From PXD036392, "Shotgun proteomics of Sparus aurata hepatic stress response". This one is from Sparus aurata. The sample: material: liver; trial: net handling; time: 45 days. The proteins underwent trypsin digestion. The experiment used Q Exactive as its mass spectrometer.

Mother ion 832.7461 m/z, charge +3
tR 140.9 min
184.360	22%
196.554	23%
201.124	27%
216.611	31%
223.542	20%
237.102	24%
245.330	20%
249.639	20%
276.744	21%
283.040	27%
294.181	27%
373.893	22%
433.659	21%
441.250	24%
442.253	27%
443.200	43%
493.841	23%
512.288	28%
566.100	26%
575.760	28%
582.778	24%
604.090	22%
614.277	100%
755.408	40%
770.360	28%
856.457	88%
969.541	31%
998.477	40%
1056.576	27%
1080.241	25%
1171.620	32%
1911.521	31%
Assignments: 201.124 = int(SI), 294.181 = y2, 441.250 = y3, 443.200 = b7^2, 512.288 = y4, 614.277 = b10^2, 755.408 = y7, 770.360 = b6, 856.457 = y8, 969.541 = y9, 998.477 = b8, 1056.576 = y10
Top hit: PM[+15.9949]FHQLDINDVNSITTAAAFFK
How sure: 0.70
Runners-up: P[+15.9949]MFHQLDINDVNSITTAAAFFK - 0.30
The site of the modification is ambiguous.
Observed mass: 2495.216 Da